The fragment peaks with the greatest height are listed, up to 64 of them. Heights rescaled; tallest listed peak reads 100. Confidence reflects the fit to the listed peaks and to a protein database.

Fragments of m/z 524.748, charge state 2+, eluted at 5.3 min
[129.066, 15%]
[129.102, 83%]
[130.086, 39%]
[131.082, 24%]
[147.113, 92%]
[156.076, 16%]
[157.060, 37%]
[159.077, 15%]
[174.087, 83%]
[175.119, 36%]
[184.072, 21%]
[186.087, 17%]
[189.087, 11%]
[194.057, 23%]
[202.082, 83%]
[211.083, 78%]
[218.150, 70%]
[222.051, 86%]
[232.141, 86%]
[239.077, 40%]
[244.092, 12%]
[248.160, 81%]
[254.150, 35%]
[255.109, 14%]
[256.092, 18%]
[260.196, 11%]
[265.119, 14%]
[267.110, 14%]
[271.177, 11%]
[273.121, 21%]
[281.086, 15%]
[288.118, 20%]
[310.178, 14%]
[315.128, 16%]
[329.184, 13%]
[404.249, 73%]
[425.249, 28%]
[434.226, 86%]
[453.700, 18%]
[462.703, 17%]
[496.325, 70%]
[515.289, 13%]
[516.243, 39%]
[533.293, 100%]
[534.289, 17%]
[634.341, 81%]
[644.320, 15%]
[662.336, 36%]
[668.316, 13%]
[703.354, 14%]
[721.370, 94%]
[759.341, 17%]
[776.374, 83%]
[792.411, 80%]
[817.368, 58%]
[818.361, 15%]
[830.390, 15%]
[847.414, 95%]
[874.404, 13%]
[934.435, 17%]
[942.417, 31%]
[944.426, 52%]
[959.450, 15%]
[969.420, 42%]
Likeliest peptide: NSANEVSEAK
ID confidence: 99%
Other possibilities: none in contention
PTMs: none; Elemental formula: C41H69N13O19; Monoisotopic mass: 1047.4833 Da; Matched intensity: 40%; Cleavages seen: 7 of 9; Neutral mass: 1047.481 Da
Marked peaks:
[129.066, 15%] <unassigned>
[129.102, 83%] <y1-H2O>
[130.086, 39%] <y1-NH3>
[131.082, 24%] <unassigned>
[147.113, 92%] <y1>
[156.076, 16%] <unassigned>
[157.060, 37%] <unassigned>
[159.077, 15%] <unassigned>
[174.087, 83%] <a2>
[175.119, 36%] <unassigned>
[184.072, 21%] <b2-H2O>
[186.087, 17%] <unassigned>
[189.087, 11%] <unassigned>
[194.057, 23%] <unassigned>
[202.082, 83%] <b2>
[211.083, 78%] <unassigned>
[218.150, 70%] <y2>
[222.051, 86%] <unassigned>
[232.141, 86%] <unassigned>
[239.077, 40%] <unassigned>
[244.092, 12%] <unassigned>
[248.160, 81%] <unassigned>
[254.150, 35%] <unassigned>
[255.109, 14%] <b3-H2O>
[256.092, 18%] <b3-NH3>
[260.196, 11%] <unassigned>
[265.119, 14%] <unassigned>
[267.110, 14%] <unassigned>
[271.177, 11%] <unassigned>
[273.121, 21%] <b3>
[281.086, 15%] <unassigned>
[288.118, 20%] <internal-SEA>
[310.178, 14%] <unassigned>
[315.128, 16%] <internal-ANE>
[329.184, 13%] <y3-H2O>
[404.249, 73%] <unassigned>
[425.249, 28%] <unassigned>
[434.226, 86%] <y4>
[453.700, 18%] <unassigned>
[462.703, 17%] <unassigned>
[496.325, 70%] <unassigned>
[515.289, 13%] <unassigned>
[516.243, 39%] <unassigned>
[533.293, 100%] <y5>
[534.289, 17%] <unassigned>
[634.341, 81%] <unassigned>
[644.320, 15%] <y6-H2O>
[662.336, 36%] <y6>
[668.316, 13%] <unassigned>
[703.354, 14%] <unassigned>
[721.370, 94%] <unassigned>
[759.341, 17%] <unassigned>
[776.374, 83%] <y7>
[792.411, 80%] <unassigned>
[817.368, 58%] <unassigned>
[818.361, 15%] <unassigned>
[830.390, 15%] <y8-NH3>
[847.414, 95%] <y8>
[874.404, 13%] <unassigned>
[934.435, 17%] <unassigned>
[942.417, 31%] <unassigned>
[944.426, 52%] <unassigned>
[959.450, 15%] <unassigned>
[969.420, 42%] <unassigned>

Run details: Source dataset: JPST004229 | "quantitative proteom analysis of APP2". The sample originates from Arabidopsis thaliana. Proteins were proteolysed with trypsin. Setup: Orbitrap Exploris 480, HCD.